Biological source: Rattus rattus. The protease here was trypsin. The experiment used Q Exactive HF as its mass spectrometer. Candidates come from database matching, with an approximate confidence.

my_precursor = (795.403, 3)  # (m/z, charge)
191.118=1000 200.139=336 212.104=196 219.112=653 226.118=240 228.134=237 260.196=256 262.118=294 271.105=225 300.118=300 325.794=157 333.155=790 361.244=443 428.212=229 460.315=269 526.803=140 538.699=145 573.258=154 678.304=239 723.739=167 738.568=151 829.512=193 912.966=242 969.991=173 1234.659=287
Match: AFNINPSDKYSGTC(+57.02)GAQLVTLK [90%]
Modified residues: carbamidomethylation on C14 | Monoisotopic mass: 2383.1842 Da | Intensity explained: 82% | Bonds covered: 9 of 21 | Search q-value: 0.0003 | Neutral mass: 2383.187 Da
What each peak is: 191.118 a2+, 200.139 int. NI-CO, 212.104 int. NP, 219.112 b2+, 228.134 int. NI, 260.196 y2+, 262.118 int. FN, 300.118 int. PSD, 333.155 b3+, 361.244 y3+, 428.212 int. PSDK, 460.315 y4+, 678.304 int. PSDKYS, 829.512 y8+, 912.966 y17++, 969.991 y18++, 1234.659 y12+